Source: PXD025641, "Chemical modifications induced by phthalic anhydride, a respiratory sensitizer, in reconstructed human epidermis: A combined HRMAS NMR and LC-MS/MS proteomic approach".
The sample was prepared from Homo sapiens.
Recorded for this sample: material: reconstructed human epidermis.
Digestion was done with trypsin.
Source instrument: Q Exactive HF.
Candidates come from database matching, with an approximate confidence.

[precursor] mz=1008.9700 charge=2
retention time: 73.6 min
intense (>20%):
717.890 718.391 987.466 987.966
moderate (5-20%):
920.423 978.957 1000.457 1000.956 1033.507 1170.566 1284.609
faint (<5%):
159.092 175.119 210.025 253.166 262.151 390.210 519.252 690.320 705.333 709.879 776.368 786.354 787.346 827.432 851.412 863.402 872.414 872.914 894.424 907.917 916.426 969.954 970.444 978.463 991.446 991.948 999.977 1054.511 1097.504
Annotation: W immonium 159.092, y1 175.119, y2 262.151, y3 390.210, y4 519.252, y5 705.333, y6 776.368, y7 863.402, y16(2+) 872.414, y16(2+) isotope 872.914, y8 920.423, prec-NH3(2+) 1000.457, prec-NH3(2+) isotope 1000.956, y9 1033.507, b10 1097.504, y10 1170.566, y11 1284.609
Proposed sequence: WSGSASR(cit)NHLGSAWEQSR 70%; else WSGSASRN(deam)HLGSAWEQSR 10%; else something else 20%
The site of the modification is ambiguous.
Neutral mass: 2015.925 Da